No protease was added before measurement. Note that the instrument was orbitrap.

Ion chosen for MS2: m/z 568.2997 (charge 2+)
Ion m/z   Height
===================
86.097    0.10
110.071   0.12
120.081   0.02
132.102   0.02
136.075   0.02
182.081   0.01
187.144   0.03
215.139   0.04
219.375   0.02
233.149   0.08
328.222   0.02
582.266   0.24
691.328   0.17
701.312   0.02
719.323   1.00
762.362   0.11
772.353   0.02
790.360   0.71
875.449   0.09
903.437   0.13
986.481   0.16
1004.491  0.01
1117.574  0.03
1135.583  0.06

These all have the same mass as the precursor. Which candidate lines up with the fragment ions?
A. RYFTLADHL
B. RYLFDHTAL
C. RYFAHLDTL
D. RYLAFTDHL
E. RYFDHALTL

(E)

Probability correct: 99%
Explained peaks: 132.10 -> y_1+ | 233.15 -> y_2+ | 582.27 -> b_4+ | 719.32 -> b_5+ | 790.36 -> b_6+ | 903.44 -> b_7+ | 1004.49 -> b_8+ | 215.14 -> y_2-H2O+ | 328.22 -> y_3-H2O+ | 701.31 -> b_5-H2O+ | 772.35 -> b_6-H2O+ | 986.48 -> b_8-H2O+ | 691.33 -> a_5+ | 762.36 -> a_6+ | 875.45 -> a_7+ | 1135.58 -> prec+ | 86.10 -> imm L/I | 110.07 -> imm H | 120.08 -> imm F | 136.08 -> imm Y